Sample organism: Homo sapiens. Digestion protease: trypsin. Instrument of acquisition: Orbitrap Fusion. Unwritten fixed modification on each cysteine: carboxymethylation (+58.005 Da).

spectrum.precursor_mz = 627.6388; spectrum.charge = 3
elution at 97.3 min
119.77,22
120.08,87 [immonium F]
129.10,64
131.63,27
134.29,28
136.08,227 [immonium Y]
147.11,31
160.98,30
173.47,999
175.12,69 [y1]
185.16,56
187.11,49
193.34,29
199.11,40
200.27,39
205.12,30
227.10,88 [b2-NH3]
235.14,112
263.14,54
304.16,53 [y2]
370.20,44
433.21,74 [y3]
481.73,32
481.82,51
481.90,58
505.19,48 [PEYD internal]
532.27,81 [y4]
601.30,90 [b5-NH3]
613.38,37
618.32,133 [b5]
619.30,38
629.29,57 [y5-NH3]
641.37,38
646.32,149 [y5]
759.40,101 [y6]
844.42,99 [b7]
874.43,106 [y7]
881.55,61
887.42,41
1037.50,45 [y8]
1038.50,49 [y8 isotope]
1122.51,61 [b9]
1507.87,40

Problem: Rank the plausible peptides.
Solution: KDFNLPEYDLNVEER 0.99

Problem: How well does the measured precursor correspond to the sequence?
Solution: Using the theoretical m/z of 627.6390, one obtains an error of -0.3 ppm.